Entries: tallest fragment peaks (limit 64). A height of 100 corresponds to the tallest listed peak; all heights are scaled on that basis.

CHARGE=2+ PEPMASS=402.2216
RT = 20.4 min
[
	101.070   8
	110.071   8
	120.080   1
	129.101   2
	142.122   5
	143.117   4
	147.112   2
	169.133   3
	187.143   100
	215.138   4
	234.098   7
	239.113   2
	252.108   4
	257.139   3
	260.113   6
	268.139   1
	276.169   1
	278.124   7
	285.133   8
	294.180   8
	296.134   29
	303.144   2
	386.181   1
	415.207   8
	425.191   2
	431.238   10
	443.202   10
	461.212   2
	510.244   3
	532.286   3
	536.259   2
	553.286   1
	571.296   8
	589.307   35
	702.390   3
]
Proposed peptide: TIGTHFK
Match confidence: 99%
PTMs: none | Precursor error: -6.3 ppm | Intensity explained: 81% | From protein: Magnesium transport protein CorA (corA, A5FE26) | Position in protein: 76-82 | Observed mass: 802.429 Da | Stretches of unproven order: none
Matched peaks: {"147.112": "y1", "294.180": "y2", "431.238": "y3", "532.286": "y4", "589.307": "y5", "702.390": "y6", "215.138": "b2", "129.101": "y1-H2O", "276.169": "y2-H2O", "571.296": "y5-H2O", "187.143": "a2", "239.113": "internal TH", "257.139": "internal HF-CO", "278.124": "internal GTH-H2O", "285.133": "internal HF", "296.134": "internal GTH", "386.181": "internal THF", "443.202": "internal GTHF", "110.071": "imm(H)", "120.080": "imm(F)"}

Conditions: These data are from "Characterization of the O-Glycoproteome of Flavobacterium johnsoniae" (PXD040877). The analysed material came from Flavobacterium johnsoniae UW101. Sample details: strain: UW101; material: soluble fraction; extract: SDS-PAGE gel bands, trypsin digest. Proteins were proteolysed with trypsin. Measurements were performed with Orbitrap Fusion Lumos as the instrument.